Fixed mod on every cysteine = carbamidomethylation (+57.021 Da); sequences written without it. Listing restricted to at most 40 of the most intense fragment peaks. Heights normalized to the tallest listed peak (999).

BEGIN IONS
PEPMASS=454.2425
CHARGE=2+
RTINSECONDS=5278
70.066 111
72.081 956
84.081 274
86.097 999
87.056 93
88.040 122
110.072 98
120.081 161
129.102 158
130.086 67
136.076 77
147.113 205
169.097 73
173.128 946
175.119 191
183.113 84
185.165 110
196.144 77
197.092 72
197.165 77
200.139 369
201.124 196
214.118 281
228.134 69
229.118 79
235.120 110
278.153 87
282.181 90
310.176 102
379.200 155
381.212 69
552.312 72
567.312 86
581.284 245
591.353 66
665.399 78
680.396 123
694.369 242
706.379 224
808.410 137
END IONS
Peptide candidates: {"VNIQFMR": "95%"}
Modified residues: none
Molecular formula: C40H66N12O10S
Calculated mass: 906.4746 Da
Explained intensity: 50%
Cleavages seen: 4 of 6
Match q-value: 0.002
Measured neutral mass: 906.470 Da
Matched peaks: [(175.119, "y1"), (581.284, "y4"), (694.369, "y5"), (808.410, "y6"), (214.118, "b2"), (197.092, "b2-NH3"), (310.176, "b3-NH3"), (200.139, "int. NI-CO"), (228.134, "int. NI"), (72.081, "V immonium"), (86.097, "L/I immonium"), (87.056, "N immonium"), (120.081, "F immonium")]

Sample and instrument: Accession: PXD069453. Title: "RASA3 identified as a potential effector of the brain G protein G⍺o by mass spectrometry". The specimen is from Mus musculus. Recorded for this sample: material: whole brain lysate immunoprecipitate; treatment: anti-Gαo IP, GDP; dose: 100 µM nucleotide; extract: gel plug in-gel tryptic digest. Proteins were digested with trypsin. Acquisition was done on Q Exactive Plus.